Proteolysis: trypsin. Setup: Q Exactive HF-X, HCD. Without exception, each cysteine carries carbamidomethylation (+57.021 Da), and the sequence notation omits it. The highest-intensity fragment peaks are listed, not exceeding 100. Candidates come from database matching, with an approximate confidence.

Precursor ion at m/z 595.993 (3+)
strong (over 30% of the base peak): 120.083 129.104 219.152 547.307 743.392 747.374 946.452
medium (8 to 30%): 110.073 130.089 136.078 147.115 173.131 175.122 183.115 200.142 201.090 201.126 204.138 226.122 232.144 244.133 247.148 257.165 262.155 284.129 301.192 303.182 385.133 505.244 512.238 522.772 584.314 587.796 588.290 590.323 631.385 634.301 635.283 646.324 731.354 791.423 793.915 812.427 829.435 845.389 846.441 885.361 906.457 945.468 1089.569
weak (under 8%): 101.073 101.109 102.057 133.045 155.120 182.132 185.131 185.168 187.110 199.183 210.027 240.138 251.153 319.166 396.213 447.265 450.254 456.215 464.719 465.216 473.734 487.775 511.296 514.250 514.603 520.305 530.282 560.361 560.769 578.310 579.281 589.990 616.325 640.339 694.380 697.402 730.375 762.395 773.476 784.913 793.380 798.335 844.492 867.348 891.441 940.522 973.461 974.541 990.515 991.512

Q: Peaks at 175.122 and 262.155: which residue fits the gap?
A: They sit 87.033 apart, and that matches serine (S) (residue mass 87.032).

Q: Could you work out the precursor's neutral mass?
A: 1784.957 Da, the result of (m/z minus 1.00728) times 3.

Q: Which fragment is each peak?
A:
ion	m/z
y1 +R	175.12
y2 +S	262.16
y4 +NE	505.24
y6 +IE	747.37
y7 +V	846.44
y8 +K	974.54
y8^2	487.78
y9 +D	1089.57
y13^2	743.39
y14^2 +T	793.92
y15^2 +A	829.44
b2 +KA	200.14
b3 +T	301.19
b6 +PAD	584.31
b7 +I	697.40
b8 +D	812.43
b9 +K	940.52
b10^2 +V	520.31
y14-18^2	784.91
b2-18	182.13
b2-17	183.12
b10-18^2	511.30
a1	101.11
precursor-18^3	589.99
internal PAD	284.13
internal PADIDK	640.34
immonium E	102.06
precursor-18^3 iso1	590.32

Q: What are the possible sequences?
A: KATPADIDKVIENESR (confidence 0.99)

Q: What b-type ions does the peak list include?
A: b2, b3, b6, b7, b8, b9 and b10.

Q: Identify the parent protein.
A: Stage 0 sporulation protein (CNY62_06090, A0A1D2JYR3, Brochothrix thermosphacta), residues 66 to 81; number of other genes with the same peptide: 1.

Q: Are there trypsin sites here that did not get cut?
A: 2 missed: after K1 and K9.